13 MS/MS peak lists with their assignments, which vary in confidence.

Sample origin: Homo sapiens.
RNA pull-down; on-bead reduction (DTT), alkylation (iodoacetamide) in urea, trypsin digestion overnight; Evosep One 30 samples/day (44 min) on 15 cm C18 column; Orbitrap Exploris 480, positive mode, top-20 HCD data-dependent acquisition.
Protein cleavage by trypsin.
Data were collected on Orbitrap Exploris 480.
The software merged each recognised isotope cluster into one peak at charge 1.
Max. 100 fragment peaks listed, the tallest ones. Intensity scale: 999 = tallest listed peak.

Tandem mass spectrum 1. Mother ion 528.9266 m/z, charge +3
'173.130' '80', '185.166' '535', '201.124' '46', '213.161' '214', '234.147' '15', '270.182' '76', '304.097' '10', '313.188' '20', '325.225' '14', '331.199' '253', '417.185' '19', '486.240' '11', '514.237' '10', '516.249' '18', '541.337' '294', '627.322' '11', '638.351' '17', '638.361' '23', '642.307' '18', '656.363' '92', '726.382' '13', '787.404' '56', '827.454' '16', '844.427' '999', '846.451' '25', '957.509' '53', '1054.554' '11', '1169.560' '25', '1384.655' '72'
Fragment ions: 173.130 a2; 1384.655 y11; 201.124 b2; 1169.560 y9; 642.307 y10^2
Candidate sequences:
- SLTNDWEDH[+57.0215]LAVK - 20%
- SLTNDWE[+57.0215]DHLAVK - 5%
- SLTND[+57.0215]WEDHLAVK - 5%
- SLTNDWED[+57.0215]HLAVK - 5%
- another sequence or form - 65%
Localization is not certain.

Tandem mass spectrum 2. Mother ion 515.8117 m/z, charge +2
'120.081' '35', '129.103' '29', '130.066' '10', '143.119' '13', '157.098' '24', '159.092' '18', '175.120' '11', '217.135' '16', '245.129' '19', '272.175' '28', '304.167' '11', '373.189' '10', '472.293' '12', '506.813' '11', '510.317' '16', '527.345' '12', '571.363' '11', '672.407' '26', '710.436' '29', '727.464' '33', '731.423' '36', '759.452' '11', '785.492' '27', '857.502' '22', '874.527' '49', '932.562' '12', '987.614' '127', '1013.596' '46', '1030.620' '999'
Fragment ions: 1030.620 parent; 874.527 y7; 120.081 immonium F; 727.464 y6; 710.436 y6-17; 129.103 a1; 272.175 y2; 157.098 b1; 857.502 y7-17; 510.317 y4-17; 527.345 y4; 304.167 b2; 175.120 y1; 759.452 b6; 506.813 parent-18^2; 373.189 b3-18
Candidate sequences:
- [+43.0058]-LFSIVRPR - 85%
- another sequence or form - 15%
Matched intensity: 78%
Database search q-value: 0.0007
Stretches of unproven order: S3-I4, V5-R6

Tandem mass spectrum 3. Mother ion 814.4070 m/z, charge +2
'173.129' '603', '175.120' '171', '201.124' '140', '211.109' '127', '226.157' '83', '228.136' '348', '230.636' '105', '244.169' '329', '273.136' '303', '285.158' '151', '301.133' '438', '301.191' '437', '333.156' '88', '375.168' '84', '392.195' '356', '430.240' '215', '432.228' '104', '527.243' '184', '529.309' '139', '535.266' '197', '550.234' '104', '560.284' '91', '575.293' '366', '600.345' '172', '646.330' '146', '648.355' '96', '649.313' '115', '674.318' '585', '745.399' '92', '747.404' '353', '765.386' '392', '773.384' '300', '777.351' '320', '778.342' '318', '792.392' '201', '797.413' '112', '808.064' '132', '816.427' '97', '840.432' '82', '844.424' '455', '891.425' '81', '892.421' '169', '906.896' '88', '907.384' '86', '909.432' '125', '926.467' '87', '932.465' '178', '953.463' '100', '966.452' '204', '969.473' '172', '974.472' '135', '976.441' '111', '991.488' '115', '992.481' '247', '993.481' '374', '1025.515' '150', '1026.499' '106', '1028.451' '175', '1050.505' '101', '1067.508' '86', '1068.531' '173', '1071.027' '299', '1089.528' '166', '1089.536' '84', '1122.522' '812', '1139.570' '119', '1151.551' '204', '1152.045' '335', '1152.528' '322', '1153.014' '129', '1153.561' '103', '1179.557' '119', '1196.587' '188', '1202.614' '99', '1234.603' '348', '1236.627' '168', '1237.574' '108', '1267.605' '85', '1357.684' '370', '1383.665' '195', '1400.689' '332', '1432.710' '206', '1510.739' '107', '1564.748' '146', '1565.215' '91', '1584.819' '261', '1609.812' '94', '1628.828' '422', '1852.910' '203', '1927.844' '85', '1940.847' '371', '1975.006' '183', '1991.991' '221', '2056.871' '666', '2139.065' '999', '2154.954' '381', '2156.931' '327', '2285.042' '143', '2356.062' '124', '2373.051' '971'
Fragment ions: 228.136 b2; 1400.689 y11; 244.169 y2; 1383.665 y11-17; 1196.587 y9; 1068.531 y8; 969.473 y7; 285.158 b3; 211.109 b2-17; 1179.557 y9-17; 1237.574 b10; 1510.739 y12-18; 432.228 b4; 560.284 b5; 226.157 y2-18; 840.432 y6
Candidate sequences:
- VQGFQVEYK[+43.0058]DFPK - 40%
- another sequence or form - 60%

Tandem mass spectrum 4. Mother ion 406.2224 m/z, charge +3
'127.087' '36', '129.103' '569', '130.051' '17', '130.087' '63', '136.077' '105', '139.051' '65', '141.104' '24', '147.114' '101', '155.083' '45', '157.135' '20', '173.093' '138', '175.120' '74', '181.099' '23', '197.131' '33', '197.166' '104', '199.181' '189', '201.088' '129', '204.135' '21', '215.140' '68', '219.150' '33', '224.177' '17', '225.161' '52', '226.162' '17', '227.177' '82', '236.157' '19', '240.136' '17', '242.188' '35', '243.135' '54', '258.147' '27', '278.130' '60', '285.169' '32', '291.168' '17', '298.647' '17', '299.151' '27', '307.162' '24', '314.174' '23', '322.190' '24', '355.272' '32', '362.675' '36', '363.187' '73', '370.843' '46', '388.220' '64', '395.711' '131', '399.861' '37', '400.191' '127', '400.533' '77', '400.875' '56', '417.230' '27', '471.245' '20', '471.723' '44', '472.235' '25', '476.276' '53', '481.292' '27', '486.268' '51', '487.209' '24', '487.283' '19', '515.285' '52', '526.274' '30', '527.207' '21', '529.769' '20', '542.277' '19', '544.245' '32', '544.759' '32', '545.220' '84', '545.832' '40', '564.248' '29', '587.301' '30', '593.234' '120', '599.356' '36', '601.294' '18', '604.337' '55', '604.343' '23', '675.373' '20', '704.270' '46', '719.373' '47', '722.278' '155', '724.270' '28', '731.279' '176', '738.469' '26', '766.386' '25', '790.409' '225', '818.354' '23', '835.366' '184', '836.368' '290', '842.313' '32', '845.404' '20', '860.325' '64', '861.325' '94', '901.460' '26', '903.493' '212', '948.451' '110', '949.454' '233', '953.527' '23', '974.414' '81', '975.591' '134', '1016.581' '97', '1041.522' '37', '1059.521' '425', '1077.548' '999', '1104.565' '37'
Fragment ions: 129.103 y1-18; 790.409 y7; 903.493 y8; 173.093 a2; 395.711 y7^2; 201.088 b2; 147.114 y1; 1016.581 y9; 130.087 y1-17; 719.373 y6; 314.174 b3; 604.343 y5; 204.135 y2; 291.168 y3
Candidate sequences:
- AEIIADK[+57.0215]QSGK - 70%
- another sequence or form - 30%

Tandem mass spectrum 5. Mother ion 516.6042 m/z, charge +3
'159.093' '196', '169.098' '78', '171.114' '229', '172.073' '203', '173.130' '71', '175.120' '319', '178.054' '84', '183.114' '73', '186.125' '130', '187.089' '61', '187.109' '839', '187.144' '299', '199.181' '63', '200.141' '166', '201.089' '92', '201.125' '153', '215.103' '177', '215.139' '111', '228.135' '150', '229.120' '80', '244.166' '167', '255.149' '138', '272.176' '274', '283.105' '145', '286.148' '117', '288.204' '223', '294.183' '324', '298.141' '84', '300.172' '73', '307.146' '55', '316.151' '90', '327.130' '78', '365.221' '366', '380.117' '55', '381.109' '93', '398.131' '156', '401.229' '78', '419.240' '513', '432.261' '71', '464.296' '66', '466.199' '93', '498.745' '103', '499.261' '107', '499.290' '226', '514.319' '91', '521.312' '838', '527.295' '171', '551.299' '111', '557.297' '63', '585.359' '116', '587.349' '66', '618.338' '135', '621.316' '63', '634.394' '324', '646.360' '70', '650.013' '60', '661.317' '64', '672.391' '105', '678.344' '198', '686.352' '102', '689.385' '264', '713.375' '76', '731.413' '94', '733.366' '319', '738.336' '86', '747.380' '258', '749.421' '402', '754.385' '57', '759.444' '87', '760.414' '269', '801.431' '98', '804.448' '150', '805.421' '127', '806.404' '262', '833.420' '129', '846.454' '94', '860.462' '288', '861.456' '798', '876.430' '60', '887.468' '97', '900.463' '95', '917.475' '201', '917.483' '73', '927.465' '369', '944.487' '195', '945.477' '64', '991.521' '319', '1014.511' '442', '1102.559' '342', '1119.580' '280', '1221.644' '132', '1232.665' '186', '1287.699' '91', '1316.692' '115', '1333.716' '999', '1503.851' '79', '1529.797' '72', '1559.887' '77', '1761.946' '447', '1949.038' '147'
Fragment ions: 1333.716 y10; 187.109 a2; 419.240 y3; 1102.559 y8-17; 175.120 y1; 991.521 y7; 1119.580 y8; 806.404 y6; 678.344 y5; 1232.665 y9; 215.103 b2; 1316.692 y10-17; 316.151 b3; 298.141 b3-18; 401.229 y3-18; 661.317 y5-17; 557.297 b5
Candidate sequences:
- DVTLQK[+57.0215]QC[+57.0215]VPFR - 90%
Matched intensity: 27%
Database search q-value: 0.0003
Stretches of unproven order: D1-V2, C8-V9, P10-F11

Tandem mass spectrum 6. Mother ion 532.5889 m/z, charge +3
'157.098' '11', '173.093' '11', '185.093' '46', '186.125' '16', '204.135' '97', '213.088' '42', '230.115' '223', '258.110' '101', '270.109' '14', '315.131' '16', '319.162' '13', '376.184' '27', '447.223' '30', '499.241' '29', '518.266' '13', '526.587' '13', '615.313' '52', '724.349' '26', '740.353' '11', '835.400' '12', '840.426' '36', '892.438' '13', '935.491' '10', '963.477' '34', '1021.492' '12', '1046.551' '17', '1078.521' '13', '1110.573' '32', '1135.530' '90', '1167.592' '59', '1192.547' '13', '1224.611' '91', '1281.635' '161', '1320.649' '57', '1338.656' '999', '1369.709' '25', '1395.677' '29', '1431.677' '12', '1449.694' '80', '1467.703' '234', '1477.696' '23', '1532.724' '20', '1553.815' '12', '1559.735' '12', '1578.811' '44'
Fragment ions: 1338.656 y17; 1467.703 y18; 230.115 a2; 1281.635 y16; 258.110 b2; 204.135 y2; 1224.611 y15; 1449.694 y18-18; 1167.592 y14; 1320.649 y17-18; 615.313 y7; 840.426 y10; 1110.573 y13; 447.223 y5; 376.184 y4; 186.125 y2-18; 315.131 b3; 319.162 y3; 526.587 parent-18^3
Candidate sequences:
- [+57.0215]-AEGGGGGGRPGAPAAGDGK - 65%
- AE[+57.0215]GGGGGGRPGAPAAGDGK - 5%
- another sequence or form - 30%
Localization is not certain.

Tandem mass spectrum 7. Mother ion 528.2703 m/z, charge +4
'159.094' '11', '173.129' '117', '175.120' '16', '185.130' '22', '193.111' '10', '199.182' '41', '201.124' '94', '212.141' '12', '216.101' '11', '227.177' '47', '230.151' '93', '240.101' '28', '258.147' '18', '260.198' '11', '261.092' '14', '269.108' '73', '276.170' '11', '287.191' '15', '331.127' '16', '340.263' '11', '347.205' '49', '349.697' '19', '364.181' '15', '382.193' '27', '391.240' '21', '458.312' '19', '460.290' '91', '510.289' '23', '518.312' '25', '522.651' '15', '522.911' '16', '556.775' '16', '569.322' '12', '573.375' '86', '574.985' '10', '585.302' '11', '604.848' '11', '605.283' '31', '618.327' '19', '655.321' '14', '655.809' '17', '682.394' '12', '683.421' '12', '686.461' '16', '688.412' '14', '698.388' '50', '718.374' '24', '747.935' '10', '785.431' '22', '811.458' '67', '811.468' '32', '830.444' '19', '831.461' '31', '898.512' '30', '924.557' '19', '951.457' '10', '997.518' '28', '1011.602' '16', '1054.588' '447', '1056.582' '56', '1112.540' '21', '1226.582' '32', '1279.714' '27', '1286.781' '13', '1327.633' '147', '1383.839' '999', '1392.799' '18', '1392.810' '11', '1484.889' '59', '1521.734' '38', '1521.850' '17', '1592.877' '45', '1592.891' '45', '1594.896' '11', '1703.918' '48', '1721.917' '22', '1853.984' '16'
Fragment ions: 1054.588 y9-17; 1703.918 y15-18; 1592.877 y14; 240.101 b2-18; 1279.714 y11; 1721.917 y15; 458.312 y4; 830.444 y7; 618.327 y16^3; 1392.799 y12; 1521.850 y13; 175.120 y1; 604.848 y10^2
Candidate sequences:
- EQMEAEIAHLKQEN[+0.9840]GILR - 95%
Matched intensity: 20%
Stretches of unproven order: E1-Q2, H9-K11, Q12-N14, G15-L17

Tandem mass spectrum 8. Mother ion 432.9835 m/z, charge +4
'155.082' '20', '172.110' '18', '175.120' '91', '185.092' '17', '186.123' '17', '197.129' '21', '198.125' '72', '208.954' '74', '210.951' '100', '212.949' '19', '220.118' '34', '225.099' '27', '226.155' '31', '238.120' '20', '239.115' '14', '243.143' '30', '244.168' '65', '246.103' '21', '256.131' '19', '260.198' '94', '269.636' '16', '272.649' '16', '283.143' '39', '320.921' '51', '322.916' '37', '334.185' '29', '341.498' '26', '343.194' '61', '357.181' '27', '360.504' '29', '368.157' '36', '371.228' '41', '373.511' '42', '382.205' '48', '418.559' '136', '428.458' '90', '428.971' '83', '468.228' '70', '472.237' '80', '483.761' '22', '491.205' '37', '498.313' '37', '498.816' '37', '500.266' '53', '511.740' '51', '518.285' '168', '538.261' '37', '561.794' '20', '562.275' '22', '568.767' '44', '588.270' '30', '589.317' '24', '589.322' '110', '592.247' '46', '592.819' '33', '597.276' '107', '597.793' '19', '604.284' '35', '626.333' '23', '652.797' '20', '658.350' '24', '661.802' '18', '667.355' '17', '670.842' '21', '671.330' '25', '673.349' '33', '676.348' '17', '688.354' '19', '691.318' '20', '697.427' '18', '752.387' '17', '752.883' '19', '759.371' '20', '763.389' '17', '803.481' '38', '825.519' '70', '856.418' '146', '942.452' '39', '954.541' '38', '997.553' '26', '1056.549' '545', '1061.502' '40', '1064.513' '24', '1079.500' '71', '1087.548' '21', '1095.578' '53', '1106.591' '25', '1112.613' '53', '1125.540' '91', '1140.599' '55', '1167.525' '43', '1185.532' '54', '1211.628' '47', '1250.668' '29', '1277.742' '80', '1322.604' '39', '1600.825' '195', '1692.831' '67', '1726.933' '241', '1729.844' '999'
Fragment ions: 1600.825 y15; 518.285 y4; 260.198 y2; 468.228 y9^2; 1140.599 b11; 500.266 y4-18; 1211.628 b12; 371.228 y3-18; 673.349 y12^2; 226.155 b2; 589.317 y5; 658.350 y6-18; 670.842 b13^2; 561.794 b11-18^2; 752.883 y14^2 isotope; 752.387 y14^2; 763.389 y7; 676.348 y6
Candidate sequences:
- KPSAPKK[+57.0215]GDSSAEELK - 35%
- KPSAPK[+57.0215]KGDSSAEELK - 30%
- KPSAPKKGD[+57.0215]SSAEELK - 5%
- another sequence or form - 30%
Localization is not certain.

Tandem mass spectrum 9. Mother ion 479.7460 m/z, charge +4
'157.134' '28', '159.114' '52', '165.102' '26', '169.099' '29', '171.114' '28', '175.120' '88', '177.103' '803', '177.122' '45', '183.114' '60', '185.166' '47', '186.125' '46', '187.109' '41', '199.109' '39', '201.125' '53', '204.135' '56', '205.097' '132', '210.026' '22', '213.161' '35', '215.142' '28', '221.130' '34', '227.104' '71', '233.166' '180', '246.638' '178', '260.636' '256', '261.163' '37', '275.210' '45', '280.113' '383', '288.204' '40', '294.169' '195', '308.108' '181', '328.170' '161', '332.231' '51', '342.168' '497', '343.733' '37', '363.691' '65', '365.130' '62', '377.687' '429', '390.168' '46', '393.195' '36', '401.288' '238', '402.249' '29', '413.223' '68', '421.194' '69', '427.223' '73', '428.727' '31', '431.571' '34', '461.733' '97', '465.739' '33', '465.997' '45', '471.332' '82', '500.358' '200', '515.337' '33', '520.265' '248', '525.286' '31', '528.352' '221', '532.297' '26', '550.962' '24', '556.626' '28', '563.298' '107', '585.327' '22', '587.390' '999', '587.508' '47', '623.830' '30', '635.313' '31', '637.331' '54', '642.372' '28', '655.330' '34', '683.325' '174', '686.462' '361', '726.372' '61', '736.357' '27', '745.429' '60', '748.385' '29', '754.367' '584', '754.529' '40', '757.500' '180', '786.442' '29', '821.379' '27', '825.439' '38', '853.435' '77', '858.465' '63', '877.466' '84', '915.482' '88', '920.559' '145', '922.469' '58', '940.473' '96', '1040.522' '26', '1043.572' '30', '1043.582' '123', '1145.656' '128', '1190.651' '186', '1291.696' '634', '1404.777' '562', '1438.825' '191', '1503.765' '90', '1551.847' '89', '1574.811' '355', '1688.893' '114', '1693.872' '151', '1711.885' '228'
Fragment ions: 177.103 a2; 1291.696 y10; 1404.777 y11; 1711.885 y13; 528.352 y4; 1190.651 y9; 1693.872 y13-18; 205.097 b2; 1551.847 y12; 915.482 y7; 421.194 C[+57.0215]FI internal; 365.130 b3; 204.135 y1; 332.231 y2; 186.125 y1-18; 187.109 y1-17; 428.727 y13^4; 1043.572 y8; 786.442 y6
Candidate sequences:
- GFC[+57.0215]FITFKEEEPVKK[+57.0215] - 75%
- another sequence or form - 25%

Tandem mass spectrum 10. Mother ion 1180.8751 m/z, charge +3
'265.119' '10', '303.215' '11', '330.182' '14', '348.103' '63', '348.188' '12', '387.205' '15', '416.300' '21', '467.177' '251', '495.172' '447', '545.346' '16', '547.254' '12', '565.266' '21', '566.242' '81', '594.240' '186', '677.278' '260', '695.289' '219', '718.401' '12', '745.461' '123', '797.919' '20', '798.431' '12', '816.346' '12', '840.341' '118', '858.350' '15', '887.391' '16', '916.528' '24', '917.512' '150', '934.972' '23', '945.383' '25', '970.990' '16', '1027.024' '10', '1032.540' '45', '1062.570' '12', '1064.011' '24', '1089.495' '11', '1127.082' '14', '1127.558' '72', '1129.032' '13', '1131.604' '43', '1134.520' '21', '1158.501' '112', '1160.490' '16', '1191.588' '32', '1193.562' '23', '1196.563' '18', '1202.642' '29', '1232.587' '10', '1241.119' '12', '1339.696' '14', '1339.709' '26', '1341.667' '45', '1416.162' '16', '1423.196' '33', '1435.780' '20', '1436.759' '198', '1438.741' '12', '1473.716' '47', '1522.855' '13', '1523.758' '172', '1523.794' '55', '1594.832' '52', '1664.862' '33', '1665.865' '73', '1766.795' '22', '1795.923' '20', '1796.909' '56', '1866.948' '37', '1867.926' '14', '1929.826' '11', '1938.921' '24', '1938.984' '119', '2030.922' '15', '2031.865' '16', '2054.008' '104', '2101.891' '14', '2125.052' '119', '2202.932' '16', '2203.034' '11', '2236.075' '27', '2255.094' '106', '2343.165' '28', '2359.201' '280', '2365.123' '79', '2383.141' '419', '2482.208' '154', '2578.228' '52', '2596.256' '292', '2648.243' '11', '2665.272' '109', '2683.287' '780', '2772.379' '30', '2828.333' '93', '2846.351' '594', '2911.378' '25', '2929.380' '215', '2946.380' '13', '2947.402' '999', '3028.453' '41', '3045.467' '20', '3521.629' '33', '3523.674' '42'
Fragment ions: 798.431 b7-17
Candidate sequences:
- VSDLRMIDMHAHYNAHGPPHTM[+15.9949]QPDRASPSR - 30%
- another sequence or form - 70%

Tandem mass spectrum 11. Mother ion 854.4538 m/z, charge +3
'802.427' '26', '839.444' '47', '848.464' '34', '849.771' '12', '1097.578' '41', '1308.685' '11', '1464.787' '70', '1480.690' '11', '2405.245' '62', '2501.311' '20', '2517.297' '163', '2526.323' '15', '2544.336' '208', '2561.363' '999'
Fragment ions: 2561.363 parent; 1464.787 y14; 1097.578 b10; 848.464 parent-18^3; 1308.685 y13
Candidate sequences:
- LLGQRPGPYDRPIGGR[+28.0313]GGYYGAGR - 25%
- another sequence or form - 75%

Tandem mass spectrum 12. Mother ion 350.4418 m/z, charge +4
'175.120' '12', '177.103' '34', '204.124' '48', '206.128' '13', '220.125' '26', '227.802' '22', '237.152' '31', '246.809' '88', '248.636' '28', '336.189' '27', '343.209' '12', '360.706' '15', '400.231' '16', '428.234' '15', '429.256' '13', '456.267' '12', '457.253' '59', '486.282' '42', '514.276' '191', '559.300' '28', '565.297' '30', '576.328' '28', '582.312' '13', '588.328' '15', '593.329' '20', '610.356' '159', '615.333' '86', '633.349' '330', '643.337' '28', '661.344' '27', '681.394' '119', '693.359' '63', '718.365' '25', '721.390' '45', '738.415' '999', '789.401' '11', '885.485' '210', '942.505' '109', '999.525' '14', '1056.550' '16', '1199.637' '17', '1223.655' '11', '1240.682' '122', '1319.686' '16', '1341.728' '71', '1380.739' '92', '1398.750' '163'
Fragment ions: 1398.750 parent; 942.505 y10; 457.253 b4; 220.125 b4-18^2; 1199.637 y13; 400.231 b3; 428.234 y9^2; 999.525 y11; 429.256 a4; 175.120 y1
Candidate sequences:
- [+43.0058]-RSLGSAGPSGTLPR - 40%
- another sequence or form - 60%

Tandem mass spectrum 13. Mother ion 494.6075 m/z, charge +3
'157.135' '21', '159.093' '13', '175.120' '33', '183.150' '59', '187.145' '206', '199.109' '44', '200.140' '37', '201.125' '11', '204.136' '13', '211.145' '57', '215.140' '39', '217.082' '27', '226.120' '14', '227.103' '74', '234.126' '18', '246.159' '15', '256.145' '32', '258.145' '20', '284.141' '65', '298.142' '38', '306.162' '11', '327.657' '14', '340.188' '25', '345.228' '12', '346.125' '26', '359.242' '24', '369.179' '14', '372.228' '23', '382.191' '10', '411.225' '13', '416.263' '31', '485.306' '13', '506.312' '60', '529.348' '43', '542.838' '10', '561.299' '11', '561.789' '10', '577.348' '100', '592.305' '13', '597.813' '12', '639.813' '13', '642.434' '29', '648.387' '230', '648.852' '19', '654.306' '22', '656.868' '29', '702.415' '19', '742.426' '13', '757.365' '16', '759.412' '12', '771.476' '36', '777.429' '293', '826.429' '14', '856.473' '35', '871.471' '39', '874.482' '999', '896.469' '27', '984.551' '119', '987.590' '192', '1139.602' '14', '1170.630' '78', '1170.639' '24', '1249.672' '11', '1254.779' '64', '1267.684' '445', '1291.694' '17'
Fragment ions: 1267.684 y10; 187.145 a2; 984.551 y8; 1170.630 y9; 871.471 y7; 215.140 b2; 372.228 y3; 258.145 y2-17; 159.093 immonium W; 742.426 y6; 1249.672 y10-18
Candidate sequences:
- TIPWLEDRVPQK - 80%
- another sequence or form - 20%